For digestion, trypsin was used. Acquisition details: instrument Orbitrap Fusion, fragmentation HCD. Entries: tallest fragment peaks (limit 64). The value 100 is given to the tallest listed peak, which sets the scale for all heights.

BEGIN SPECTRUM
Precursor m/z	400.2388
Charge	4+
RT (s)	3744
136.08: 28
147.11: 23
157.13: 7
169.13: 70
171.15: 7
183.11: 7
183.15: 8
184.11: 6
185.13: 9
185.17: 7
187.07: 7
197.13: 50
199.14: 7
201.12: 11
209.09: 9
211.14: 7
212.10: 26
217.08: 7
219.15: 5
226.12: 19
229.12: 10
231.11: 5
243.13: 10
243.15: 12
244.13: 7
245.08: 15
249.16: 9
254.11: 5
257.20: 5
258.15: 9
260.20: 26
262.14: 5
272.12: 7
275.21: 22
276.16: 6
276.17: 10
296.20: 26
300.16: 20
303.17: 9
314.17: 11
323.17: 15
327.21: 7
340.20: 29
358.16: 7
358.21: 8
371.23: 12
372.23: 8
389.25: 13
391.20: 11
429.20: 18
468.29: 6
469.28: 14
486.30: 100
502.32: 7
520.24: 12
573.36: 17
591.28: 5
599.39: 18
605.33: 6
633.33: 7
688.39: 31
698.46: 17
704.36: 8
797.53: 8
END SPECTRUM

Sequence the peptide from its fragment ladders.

The neutral mass calculated from the precursor m/z 400.2388 and charge 4+ is 1596.926 Da.

y-ion series, C-terminus onward, starting at 19.018 (water plus a proton):
y1 147.11: +128.09 = K
y2 275.21: +128.10 = K
y3 389.25: +114.04 = N
y4 486.30: +97.05 = P
y5 599.39: +113.09 = L/I
y6 698.46: +99.07 = V
y7 797.53: +99.07 = V
MH+ exceeds the last y ion by 800.40, corresponding to an unassigned stretch

b series, reading in from the N-terminus, initial value a proton (1.007):
b2 276.17: +275.16 = perhaps F + K (order unknown)
b3 391.20: +115.03 = D
b4 520.24: +129.04 = E
b5 633.33: +113.09 = L/I
b6 704.36: +71.03 = A

b 704.36 plus y 797.53 differs from the neutral mass plus two protons by 97.05 = P

Result: [gap 275.16]DELAPVVLPNKK, incomplete where a mass is shown. Any L could be I.

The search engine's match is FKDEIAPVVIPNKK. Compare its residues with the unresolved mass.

275.16 Da is FK, whose residues add up to 275.163.
Whole peptide: calculated 1596.924 Da, measured 1596.926.

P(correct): 99%
Peak labels: y1 147.11, y2-H2O 257.20, y2 275.21, b2 276.17, internal-PVV 296.20, internal-EIA 314.17, internal-PNK 340.20, internal-DEI 358.16, y3-NH3 372.23, y3 389.25, b3 391.20, internal-DEIA 429.20, y4-H2O 468.29, y4-NH3 469.28, y4 486.30, b4 520.24, y5 599.39, a5 605.33, b5 633.33, y6 698.46, b6 704.36, y7 797.53